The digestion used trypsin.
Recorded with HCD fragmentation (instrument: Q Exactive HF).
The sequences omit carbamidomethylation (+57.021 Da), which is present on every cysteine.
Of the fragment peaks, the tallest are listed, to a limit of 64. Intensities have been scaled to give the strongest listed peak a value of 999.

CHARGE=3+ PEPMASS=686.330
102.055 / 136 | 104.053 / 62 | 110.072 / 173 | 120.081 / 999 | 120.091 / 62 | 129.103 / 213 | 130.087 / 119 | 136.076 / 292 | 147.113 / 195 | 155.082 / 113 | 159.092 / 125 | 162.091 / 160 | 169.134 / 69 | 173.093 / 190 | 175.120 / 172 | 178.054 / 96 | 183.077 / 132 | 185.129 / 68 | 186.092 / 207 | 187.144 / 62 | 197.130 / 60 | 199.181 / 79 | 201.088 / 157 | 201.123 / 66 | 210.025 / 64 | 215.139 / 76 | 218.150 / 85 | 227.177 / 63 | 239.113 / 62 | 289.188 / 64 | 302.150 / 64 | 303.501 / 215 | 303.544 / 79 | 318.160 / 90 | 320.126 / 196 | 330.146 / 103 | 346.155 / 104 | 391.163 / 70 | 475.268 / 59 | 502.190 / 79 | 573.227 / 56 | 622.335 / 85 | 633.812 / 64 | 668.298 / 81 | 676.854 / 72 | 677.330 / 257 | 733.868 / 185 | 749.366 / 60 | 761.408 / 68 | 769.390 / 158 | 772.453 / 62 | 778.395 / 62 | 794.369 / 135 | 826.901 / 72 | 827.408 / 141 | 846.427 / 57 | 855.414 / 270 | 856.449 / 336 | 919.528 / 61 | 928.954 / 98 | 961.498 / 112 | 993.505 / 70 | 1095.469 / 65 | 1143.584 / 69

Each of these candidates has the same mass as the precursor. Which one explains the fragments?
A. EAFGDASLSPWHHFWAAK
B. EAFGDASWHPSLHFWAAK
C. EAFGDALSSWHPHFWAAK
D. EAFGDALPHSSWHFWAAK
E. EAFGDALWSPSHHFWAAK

Which one? C, EAFGDALSSWHPHFWAAK.

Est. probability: 0.99
Fragment matches:
147.113  y1+
218.150  y2+
289.188  y3+
475.268  y4+
622.335  y5+
856.449  y7+
993.505  y8+
633.812  y10++
677.330  y11++
733.868  y12++
769.390  y13++
826.901  y14++
855.414  y15++
928.954  y16++
201.088  b2+
129.103  y1-H2O+
130.087  y1-NH3+
201.123  y2-NH3+
183.077  b2-H2O+
330.146  b3-H2O+
502.190  b5-H2O+
573.227  b6-H2O+
102.055  a1+
173.093  a2+
185.129  internal AL
320.126  internal FGD
391.163  internal AFGD
110.072  imm H
120.081  imm F
159.092  imm W
827.408  y14++ M+1